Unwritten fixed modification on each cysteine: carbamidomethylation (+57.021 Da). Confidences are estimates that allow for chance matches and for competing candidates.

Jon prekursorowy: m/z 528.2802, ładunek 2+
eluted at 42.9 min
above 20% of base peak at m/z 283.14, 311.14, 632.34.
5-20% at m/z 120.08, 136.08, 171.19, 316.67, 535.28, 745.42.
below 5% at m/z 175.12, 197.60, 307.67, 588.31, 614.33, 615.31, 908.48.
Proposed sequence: FYIPGTTTR (99%)
Elemental formula: C49H74N12O14; Precursor mass error: +1.0 ppm; Cleavages seen: 5 of 8; Protein's organism: Sordaria macrospora; Order not fixed by the main ion series: G5-T8
Peak annotations:
m/z 120.08: imm F
m/z 136.08: imm Y
m/z 175.12: y1
m/z 283.14: a2
m/z 307.67: y6-H2O++
m/z 311.14: b2
m/z 316.67: y6++
m/z 535.28: y5
m/z 614.33: y6-H2O
m/z 615.31: y6-NH3
m/z 632.34: y6
m/z 745.42: y7
m/z 908.48: y8

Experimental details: The sample was sourced from Sordaria macrospora. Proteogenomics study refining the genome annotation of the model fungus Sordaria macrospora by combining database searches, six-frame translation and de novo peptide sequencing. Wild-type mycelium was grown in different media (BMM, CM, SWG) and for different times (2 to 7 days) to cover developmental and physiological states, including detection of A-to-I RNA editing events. Recorded for this sample: strain: R19027 (wild type); genotype: wild type; genome: PRJNA391581; material: mycelium; time: 7 days; medium: BMM liquid medium; method: trypsin digestion, pH 8. Protein digestion was performed with trypsin.